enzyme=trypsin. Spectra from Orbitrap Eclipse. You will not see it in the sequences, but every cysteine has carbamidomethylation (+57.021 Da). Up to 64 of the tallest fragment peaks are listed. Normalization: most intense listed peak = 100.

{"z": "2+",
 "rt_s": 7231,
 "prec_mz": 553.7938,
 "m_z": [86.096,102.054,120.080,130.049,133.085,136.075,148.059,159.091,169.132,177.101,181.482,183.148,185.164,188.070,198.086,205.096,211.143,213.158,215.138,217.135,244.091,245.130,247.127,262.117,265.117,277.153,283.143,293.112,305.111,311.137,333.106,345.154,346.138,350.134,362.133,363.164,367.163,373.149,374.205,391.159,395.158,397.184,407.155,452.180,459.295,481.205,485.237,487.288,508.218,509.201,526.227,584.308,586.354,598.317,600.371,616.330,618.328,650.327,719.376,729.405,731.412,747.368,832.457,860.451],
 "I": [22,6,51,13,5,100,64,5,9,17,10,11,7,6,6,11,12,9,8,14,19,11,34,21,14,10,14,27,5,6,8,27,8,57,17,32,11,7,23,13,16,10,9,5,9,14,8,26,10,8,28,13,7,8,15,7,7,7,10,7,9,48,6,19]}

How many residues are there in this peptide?
It has 9 residues.

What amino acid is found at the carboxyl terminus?
Glutamate [E].

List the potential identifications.
LMEPIYLVE (confidence 0.98)

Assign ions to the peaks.
86.096 [imm L/I] | 102.054 [imm E] | 130.049 [y1-H2O] | 136.075 [imm Y] | 148.059 [y1] | 217.135 [a2] | 245.130 [b2] | 247.127 [y2] | 374.205 [int PIY] | 487.288 [int PIYL] | 584.308 [b5] | 586.354 [int PIYLV] | 719.376 [a6] | 747.368 [b6] | 832.457 [a7] | 860.451 [b7]

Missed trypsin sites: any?
Missed sites: 0.

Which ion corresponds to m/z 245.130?
Ion b2 is the peak at m/z 245.130: the first 2 residues (LM), charge 1+.